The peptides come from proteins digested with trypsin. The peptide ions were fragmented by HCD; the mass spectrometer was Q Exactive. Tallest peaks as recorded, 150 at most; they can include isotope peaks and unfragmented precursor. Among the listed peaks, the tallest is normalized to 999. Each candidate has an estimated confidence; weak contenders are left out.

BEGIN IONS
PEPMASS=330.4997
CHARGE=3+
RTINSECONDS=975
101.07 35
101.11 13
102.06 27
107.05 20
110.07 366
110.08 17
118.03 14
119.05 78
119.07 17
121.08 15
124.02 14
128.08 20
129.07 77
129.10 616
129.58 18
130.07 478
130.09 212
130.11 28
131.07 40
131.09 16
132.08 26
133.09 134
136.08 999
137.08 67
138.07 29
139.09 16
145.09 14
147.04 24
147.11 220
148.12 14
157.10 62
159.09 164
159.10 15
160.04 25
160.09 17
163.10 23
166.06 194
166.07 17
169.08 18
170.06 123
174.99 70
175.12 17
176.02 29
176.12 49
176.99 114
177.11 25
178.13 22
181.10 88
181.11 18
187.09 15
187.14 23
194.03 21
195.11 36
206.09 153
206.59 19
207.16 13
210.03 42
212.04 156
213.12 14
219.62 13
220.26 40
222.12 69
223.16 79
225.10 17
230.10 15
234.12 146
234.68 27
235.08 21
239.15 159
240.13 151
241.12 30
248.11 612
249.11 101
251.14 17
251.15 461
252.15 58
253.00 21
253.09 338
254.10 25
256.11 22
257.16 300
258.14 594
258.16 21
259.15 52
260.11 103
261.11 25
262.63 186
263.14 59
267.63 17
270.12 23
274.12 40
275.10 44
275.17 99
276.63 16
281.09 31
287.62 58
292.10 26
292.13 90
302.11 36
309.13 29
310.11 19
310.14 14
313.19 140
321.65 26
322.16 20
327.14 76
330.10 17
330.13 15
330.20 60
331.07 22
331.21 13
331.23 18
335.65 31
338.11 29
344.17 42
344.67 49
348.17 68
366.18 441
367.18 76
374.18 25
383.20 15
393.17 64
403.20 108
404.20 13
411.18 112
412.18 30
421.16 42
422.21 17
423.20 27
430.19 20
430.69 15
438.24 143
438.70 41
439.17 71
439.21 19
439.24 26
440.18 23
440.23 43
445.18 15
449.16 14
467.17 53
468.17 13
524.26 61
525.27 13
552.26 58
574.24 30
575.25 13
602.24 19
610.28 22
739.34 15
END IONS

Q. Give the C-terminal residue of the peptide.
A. Lysine, i.e. K.

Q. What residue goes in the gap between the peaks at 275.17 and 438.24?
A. For a gap of 163.07, the match is tyrosine (Y), with residue mass 163.06.

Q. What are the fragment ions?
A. 101.07 imm. Q, 101.11 imm. K, 110.07 imm. H, 129.10 y1-H2O, 129.58 y2-NH3++, 130.09 y1-NH3, 131.09 y1-NH3 13C, 136.08 imm. Y, 137.08 imm. Y 13C, 147.11 y1, 148.12 y1 13C, 159.09 imm. W, 160.09 imm. W 13C, 219.62 y3++, 223.16 a2, 251.15 b2, 252.15 b2 13C, 257.16 y2-H2O, 258.14 y2-NH3, 259.15 y2-NH3 13C, 267.63 b4-H2O++, 275.17 y2, 276.63 b4++, 348.17 b3-H2O, 366.18 b3, 367.18 b3 13C, 430.19 y6-NH3++, 430.69 y6-NH3++ 13C, 438.24 y3, 438.70 y6++, 439.17 HDW internal, 439.21 y6++ 13C, 440.18 HDW internal 13C, 524.26 a4, 525.27 a4 13C, 552.26 b4, 602.24 HDWY internal, 739.34 y5

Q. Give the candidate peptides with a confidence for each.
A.
  IHDWYQK - 99%

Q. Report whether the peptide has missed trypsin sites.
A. The peptide contains none.

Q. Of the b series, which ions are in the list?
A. b2, b3 and b4.